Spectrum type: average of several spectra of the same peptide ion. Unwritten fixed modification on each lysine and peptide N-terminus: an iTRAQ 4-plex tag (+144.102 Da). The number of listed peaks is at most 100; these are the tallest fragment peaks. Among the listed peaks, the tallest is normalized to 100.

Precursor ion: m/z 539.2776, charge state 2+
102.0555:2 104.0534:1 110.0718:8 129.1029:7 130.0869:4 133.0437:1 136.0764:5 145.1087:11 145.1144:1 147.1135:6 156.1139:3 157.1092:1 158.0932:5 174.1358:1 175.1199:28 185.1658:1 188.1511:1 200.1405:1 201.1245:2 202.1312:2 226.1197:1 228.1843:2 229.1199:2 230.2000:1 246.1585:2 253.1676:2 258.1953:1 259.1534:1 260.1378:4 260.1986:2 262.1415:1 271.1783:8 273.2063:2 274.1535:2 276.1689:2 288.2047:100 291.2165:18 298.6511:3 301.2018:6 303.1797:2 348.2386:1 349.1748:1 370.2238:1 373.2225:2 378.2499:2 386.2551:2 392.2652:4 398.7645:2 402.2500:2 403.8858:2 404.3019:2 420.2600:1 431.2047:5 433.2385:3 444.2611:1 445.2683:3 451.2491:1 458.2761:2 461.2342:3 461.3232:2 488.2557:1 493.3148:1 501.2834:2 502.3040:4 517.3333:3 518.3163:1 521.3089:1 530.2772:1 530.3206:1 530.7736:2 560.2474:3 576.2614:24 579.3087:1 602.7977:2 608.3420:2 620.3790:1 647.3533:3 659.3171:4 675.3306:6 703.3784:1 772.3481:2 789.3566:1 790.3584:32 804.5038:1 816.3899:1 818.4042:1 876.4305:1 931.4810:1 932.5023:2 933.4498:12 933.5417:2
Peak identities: y1 at 175.1199, y2 at 288.2047, y4 at 518.3163, y5 at 647.3533, y7 at 876.4305, b1 at 202.1312, b3 at 431.2047, b4 at 560.2474, b5 at 659.3171, b6 at 790.3584, y1-18 at 157.1092, y1-17 at 158.0932, y2-17 at 271.1783, b6-18 at 772.3481, a1 at 174.1358, parent-18^2+ at 530.2772, parent-17^2+ at 530.7736, internal-EV-28 at 201.1245, internal-EV at 229.1199, E immonium at 102.0555, M immonium at 104.0534, intact tag at 145.1087
ID: GNDEVMIR - very strong, 99%
Calculated mass: 1076.5406 Da
Order not fixed by the main ion series: N2-D3

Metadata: Source organism: Plasmodium falciparum. Ion dissociation was performed by HCD.